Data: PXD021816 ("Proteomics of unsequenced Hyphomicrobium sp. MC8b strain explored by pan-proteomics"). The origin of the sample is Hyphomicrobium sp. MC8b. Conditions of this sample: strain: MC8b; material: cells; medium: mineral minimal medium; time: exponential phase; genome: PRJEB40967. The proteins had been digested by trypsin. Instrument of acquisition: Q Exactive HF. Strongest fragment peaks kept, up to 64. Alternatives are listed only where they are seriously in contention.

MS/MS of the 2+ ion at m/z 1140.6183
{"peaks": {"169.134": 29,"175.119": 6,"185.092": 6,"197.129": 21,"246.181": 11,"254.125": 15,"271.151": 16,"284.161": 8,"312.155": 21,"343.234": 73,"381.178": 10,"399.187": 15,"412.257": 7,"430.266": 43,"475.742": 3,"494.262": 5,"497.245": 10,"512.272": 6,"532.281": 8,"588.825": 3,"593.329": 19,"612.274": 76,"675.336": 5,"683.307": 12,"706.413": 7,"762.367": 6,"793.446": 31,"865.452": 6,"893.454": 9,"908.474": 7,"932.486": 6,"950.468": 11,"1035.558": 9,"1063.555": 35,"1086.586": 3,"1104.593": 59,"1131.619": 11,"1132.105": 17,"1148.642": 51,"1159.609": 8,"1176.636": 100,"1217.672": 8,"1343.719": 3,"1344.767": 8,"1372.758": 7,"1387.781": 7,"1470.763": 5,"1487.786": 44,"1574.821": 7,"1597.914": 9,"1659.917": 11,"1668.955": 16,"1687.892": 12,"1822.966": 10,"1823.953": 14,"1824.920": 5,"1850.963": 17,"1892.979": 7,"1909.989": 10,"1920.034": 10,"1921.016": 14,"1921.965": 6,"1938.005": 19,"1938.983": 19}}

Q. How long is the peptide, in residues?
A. Length: 21 residues.

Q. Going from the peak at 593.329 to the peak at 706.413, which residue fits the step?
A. The peaks are 113.084 apart, matching leucine or isoleucine (L/I) with residue mass 113.084.

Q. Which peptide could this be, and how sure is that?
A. NRPEDAPIGLIPVDSLYSPVK (near certain)

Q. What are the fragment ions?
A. 246.181 y2 | 343.234 y3 | 430.266 y4 | 593.329 y5 | 706.413 y6 | 793.446 y7 | 908.474 y8 | 1104.593 y10 | 1217.672 y11 | 1387.781 y13 | 1597.914 y15 | 1668.955 y16 | 271.151 b2 | 497.245 b4 | 612.274 b5 | 683.307 b6 | 893.454 b8 | 950.468 b9 | 1063.555 b10 | 532.281 b10(2+) | 1176.636 b11 | 588.825 b11(2+) | 1372.758 b13 | 1487.786 b14 | 1574.821 b15 | 1687.892 b16 | 1850.963 b17 | 1938.005 b18 | 412.257 y4-H2O | 1086.586 y10-H2O | 254.125 b2-NH3 | 1159.609 b11-NH3 | 1470.763 b14-NH3 | 865.452 a8 | 1035.558 a10 | 1148.642 a11 | 1344.767 a13 | 1659.917 a16 | 1822.966 a17 | 1909.989 a18 | 1131.619 parent-H2O(2+) | 1132.105 parent-NH3(2+) | 169.134 int(PV-CO) | 185.092 int(SP) | 197.129 int(PV) | 284.161 int(SPV) | 312.155 int(PVD) | 399.187 int(PVDS) | 512.272 int(PVDSL) | 675.336 int(PVDSLY)

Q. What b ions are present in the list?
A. b2, b4, b5, b6, b8, b9, b10, b11, b13, b14, b15, b16, b17 and b18.

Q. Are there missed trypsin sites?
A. No site was missed.

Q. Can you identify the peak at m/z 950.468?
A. The m/z 950.468 peak is b9, meaning the first 9 residues (NRPEDAPIG), charge 1+.